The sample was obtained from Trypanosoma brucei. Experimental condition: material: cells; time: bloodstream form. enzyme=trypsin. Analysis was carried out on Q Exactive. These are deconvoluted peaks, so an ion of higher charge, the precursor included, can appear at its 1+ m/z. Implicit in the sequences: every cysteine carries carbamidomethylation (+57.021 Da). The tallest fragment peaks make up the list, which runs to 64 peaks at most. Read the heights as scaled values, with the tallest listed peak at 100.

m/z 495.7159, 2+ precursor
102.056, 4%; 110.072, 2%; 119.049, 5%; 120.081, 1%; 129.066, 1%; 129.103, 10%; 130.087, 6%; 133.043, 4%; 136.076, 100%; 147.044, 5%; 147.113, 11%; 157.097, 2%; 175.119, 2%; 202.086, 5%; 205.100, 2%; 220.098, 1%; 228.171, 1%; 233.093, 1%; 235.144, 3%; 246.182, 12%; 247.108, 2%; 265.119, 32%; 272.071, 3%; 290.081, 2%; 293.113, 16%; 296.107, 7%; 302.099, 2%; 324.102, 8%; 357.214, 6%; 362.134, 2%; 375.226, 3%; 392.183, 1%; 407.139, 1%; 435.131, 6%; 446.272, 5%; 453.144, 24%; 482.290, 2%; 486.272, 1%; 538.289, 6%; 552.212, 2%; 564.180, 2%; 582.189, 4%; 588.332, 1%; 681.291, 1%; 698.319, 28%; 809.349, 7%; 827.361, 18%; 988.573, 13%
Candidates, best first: {"YECYEVK": 0.99}
Modified residues: only the fixed ones
Theoretical neutral mass: 989.4164 Da
Matched intensity: 84%
Measured neutral mass: 989.417 Da
Peak labels: y1 at 147.11, y2 at 246.18, y3 at 375.23, y4 at 538.29, y5 at 698.32, y6 at 827.36, b2 at 293.11, b3 at 453.14, y1-H2O at 129.10, y1-NH3 at 130.09, y2-H2O at 228.17, y3-H2O at 357.21, y5-NH3 at 681.29, y6-H2O at 809.35, b3-H2O at 435.13, a2 at 265.12, int EC-H2O at 272.07, int EC at 290.08, int CY-CO at 296.11, int CY at 324.10, int YEV at 392.18, int CYEV at 552.21, int ECYE at 582.19, imm E at 102.06, imm C(cam) at 133.04, imm Y at 136.08